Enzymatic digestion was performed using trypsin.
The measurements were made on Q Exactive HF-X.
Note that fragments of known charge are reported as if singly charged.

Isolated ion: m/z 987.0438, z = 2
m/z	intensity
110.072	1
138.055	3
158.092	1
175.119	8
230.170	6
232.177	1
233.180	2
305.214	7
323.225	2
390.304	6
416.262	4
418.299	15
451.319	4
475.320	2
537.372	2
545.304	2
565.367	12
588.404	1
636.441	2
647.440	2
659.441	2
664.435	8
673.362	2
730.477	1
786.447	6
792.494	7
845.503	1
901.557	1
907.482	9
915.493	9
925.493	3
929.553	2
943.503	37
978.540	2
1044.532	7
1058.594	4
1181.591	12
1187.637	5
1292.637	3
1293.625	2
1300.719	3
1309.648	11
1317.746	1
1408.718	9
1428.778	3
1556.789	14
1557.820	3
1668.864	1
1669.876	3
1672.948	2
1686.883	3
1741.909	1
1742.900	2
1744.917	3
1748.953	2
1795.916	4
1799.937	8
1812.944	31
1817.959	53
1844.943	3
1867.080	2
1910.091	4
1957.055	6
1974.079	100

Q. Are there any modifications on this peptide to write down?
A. Yes, list a TMTpro tag on the N-terminus.

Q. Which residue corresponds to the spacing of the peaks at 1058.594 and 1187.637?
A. Observed 129.043, residue mass 129.043, matched to glutamate (E).

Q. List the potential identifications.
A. {"(+304.21)-LFVQHEELQEQLR": "99%"}

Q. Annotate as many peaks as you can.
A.
- 110.072: imm(H)
- 158.092: y_1-NH3
- 175.119: y_1
- 305.214: intact tag
- 390.304: a_1
- 416.262: y_3
- 418.299: b_1
- 537.372: a_2
- 545.304: y_4
- 565.367: b_2
- 636.441: a_3
- 664.435: b_3
- 673.362: y_5
- 786.447: y_6
- 792.494: b_4
- 901.557: a_5
- 915.493: y_7
- 929.553: b_5
- 1044.532: y_8
- 1058.594: b_6
- 1181.591: y_9
- 1187.637: b_7
- 1300.719: b_8
- 1309.648: y_10
- 1408.718: y_11
- 1428.778: b_9
- 1557.820: b_10
- 1668.864: b_11-NH3

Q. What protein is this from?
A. SUN domain-containing protein 2 (SUN2, A0A9F2RAG6), residues 24 to 36.

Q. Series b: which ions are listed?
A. b1, b2, b3, b4, b5, b6, b7, b8, b9 and b10.

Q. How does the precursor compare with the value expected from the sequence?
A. From the calculated m/z, 987.0424, an error of +1.4 ppm follows.